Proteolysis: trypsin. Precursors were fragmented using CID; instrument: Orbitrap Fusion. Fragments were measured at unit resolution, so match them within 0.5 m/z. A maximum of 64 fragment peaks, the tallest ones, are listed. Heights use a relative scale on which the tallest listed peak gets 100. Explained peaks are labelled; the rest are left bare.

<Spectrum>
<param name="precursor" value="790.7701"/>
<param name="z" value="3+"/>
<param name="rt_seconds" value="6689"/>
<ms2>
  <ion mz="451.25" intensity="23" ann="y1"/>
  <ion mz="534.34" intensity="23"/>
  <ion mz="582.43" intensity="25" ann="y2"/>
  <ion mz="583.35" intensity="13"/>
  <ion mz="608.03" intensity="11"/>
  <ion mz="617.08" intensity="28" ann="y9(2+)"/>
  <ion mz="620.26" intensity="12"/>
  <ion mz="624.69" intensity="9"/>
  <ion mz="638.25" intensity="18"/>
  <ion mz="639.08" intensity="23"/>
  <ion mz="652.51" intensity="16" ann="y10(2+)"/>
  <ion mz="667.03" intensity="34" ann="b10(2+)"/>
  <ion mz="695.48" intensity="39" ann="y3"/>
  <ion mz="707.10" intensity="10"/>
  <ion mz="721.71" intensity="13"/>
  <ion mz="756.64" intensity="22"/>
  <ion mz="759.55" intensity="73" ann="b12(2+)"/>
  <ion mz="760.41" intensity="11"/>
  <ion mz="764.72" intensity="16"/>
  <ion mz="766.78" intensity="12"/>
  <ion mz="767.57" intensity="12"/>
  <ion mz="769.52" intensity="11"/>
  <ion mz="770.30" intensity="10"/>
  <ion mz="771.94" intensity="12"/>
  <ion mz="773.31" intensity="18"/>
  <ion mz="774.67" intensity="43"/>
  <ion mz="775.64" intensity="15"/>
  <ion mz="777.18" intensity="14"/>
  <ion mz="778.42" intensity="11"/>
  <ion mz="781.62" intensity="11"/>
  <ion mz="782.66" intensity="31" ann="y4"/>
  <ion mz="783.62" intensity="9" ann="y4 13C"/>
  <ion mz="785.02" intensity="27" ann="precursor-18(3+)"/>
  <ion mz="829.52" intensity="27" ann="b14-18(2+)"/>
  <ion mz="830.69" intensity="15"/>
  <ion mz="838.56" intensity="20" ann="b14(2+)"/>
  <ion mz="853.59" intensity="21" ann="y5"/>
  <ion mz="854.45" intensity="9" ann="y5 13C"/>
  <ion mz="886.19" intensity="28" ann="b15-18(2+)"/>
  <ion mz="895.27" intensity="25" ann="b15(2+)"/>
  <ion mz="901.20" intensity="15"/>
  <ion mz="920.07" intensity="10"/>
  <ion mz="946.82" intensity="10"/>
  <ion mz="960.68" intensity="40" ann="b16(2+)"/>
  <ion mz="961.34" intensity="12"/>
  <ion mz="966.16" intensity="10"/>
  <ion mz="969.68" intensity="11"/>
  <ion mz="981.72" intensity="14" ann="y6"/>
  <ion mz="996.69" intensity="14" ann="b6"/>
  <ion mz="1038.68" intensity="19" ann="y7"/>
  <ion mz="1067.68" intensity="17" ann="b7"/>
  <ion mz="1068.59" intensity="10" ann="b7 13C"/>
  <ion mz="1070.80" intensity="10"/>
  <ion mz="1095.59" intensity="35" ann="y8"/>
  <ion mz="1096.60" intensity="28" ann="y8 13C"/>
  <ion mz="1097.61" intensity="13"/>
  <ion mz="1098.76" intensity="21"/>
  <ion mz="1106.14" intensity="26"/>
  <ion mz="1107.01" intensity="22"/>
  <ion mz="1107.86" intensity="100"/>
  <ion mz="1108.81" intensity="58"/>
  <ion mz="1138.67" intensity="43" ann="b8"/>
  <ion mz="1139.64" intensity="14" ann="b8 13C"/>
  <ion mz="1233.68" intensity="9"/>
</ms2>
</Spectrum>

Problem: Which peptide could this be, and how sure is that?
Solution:
1) [TMTpro]-TTLFTQAAHGGQASLMK[TMTpro] (almost certain, 99%)

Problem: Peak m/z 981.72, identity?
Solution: Ion: y6. m/z: 981.72. Corresponds to the last 6 residues (QASLMK), charge 1+.

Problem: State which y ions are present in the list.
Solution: y1, y2, y3, y4, y5, y6, y7, y8, y9 and y10.